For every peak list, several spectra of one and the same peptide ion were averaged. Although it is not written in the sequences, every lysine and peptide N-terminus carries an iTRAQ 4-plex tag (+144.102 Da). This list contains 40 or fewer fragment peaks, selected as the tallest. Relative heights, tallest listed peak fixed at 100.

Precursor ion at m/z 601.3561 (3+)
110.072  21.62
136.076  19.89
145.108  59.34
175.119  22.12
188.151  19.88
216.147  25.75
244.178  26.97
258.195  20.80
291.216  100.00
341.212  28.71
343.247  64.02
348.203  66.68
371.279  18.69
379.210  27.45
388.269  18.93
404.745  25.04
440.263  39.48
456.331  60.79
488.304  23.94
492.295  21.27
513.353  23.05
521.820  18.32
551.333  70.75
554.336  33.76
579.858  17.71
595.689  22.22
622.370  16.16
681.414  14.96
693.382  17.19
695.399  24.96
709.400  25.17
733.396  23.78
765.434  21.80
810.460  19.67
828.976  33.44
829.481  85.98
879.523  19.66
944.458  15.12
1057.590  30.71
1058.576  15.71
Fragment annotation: 136.076 = immonium Y | 145.108 = cleaved tag | 291.216 = y1 | 341.212 = y4++ | 348.203 = b3++ | 404.745 = b4++ | 440.263 = b5++ | 554.336 = y8++ | 681.414 = y4 | 693.382 = y10++ | 695.399 = b3 | 810.460 = y5 | 879.523 = b5
Sequence: KYDLAIEAYRK - near certain
Modified residues: only the fixed ones
Chemical formula: C75[13C]9H136N19[15N]3O21
Protein: Hsp70-Hsp90 organising protein (HOP, Q8ILC1)

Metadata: The sample was obtained from Plasmodium falciparum. The data were collected using HCD fragmentation.